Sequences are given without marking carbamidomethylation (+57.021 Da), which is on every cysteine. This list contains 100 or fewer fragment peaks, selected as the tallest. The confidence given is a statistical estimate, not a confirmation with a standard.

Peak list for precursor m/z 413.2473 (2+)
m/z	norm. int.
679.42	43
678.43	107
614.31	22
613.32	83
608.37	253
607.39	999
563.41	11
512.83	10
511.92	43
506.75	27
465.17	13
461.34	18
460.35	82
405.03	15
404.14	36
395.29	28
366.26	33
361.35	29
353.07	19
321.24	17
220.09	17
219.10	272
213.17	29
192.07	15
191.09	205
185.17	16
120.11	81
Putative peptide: FAFVTLK - high, 99%
Molecular formula: C42H64N8O9
Monoisotopic mass: 824.4796 Da
Intensity explained: 82%
Bond coverage: 5 of 6
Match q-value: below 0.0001
Residues whose order the peaks leave open: T5-L6
Ions assigned:
361.35 → y3
460.35 → y4
607.39 → y5
678.43 → y6
219.10 → b2
366.26 → b3
679.42 → b6
191.09 → a2
404.14 → precursor-H2O²⁺
461.34 → y4 M+1
608.37 → y5 M+1

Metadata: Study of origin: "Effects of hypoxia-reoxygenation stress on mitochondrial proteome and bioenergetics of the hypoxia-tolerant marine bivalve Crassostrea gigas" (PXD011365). This sample is of Magallana gigas origin. The protease here was trypsin. Fragment masses are of low resolution, good to about 0.5 m/z.